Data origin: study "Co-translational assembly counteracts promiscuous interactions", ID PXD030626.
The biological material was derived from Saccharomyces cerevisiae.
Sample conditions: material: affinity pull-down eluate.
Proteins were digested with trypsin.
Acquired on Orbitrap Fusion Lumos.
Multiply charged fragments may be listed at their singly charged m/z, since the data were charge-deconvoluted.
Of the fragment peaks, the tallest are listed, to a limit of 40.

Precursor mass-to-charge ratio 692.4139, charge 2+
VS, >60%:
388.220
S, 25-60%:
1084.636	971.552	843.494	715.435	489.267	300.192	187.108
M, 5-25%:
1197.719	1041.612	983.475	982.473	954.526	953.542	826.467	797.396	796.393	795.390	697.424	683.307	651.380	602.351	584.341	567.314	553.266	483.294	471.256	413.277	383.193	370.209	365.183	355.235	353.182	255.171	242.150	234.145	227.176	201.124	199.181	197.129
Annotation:
234.145	y2
388.220	y4
489.267	y5
602.351	y6
715.435	y7
843.494	y8
971.552	y9
1084.636	y10
1197.719	y11
187.108	b2
300.192	b3
413.277	b4
370.209	y4-H2O
471.256	y5-H2O
584.341	y6-H2O
697.424	y7-H2O
826.467	y8-NH3
953.542	y9-H2O
954.526	y9-NH3
651.380	b6-H2O
199.181	int LL-CO
227.176	int LL
242.150	int LQ
355.235	int LLQ
483.294	int LLQQ
Peptide call: SVLLQQLLTPGSK
P(correct): 99%
Modified residues: none
Chemical formula: C62H110N16O19
Calculated monoisotopic mass: 1382.8133 Da
Bonds covered: 9 of 12
Source protein: Nucleoporin NUP49/NSP49 (NUP49, Q02199)
Location: 351-363
Taxon: Saccharomyces cerevisiae
Termini: one end was not made by the enzyme
Order not shown by the fragments: S1-V2, P10-G11, S12-K13